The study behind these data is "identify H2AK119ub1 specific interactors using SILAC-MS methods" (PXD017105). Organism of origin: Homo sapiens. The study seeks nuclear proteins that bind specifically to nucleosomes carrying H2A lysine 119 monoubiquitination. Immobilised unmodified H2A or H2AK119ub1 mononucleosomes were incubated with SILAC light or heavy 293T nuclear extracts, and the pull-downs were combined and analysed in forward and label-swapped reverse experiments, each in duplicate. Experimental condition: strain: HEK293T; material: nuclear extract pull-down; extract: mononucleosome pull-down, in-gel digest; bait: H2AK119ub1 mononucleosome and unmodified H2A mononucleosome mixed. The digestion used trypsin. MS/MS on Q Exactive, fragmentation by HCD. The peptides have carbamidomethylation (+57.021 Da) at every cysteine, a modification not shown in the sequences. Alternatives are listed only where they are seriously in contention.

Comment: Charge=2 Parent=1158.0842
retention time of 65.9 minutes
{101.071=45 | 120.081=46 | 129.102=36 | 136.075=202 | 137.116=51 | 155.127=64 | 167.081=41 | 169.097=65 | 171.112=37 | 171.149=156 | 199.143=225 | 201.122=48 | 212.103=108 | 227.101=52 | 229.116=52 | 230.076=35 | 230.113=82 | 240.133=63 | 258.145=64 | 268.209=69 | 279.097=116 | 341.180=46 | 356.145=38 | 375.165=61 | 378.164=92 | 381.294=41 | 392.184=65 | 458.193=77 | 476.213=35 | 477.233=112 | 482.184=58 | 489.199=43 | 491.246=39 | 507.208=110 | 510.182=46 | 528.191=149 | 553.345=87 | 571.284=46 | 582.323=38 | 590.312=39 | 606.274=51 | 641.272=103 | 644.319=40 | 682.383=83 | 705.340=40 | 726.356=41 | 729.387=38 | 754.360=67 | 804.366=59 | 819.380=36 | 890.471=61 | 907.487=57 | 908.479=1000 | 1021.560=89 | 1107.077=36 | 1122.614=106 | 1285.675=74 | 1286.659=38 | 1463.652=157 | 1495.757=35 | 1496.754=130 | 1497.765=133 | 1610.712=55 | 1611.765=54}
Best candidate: VVYDLDNPNYTIPEEGDILK(+8.01), 99%
Modifications: a heavy SILAC label on K20 | Chemical formula: C98[13C]6H159N21[15N]2O36 | Calculated monoisotopic mass: 2314.1460 Da | Mass error: +3.4 ppm | Explained intensity: 70% | Cleavages seen: 14 of 19 | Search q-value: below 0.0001 | Organism: Homo sapiens | Order taken from the database: Y3-D4, P8-N9, P13-E14, G16-D17
Peak labels: 155.127 = y1; 268.209 = y2; 381.294 = y3; 553.345 = y5; 682.383 = y6; 908.479 = y8; 1021.560 = y9; 1122.614 = y10; 1285.675 = y11; 1496.754 = y13; 199.143 = b2; 477.233 = b4; 590.312 = b5; 705.340 = b6; 819.380 = b7; 137.116 = y1-H2O; 890.471 = y8-H2O; 171.149 = a2; 201.122 = int. DL-CO; 212.103 = int. NP; 227.101 = int. PE; 229.116 = int. DL; 230.076 = int. DN; 279.097 = int. YD; 356.145 = int. PEE; 375.165 = int. PNY; 378.164 = int. VYD; 476.213 = int. PNYT; 491.246 = int. VYDL; 507.208 = int. YDLD; 528.191 = int. PEEGD; 641.272 = int. PEEGDI; 136.075 = imm. Y; 1497.765 = y13 isotope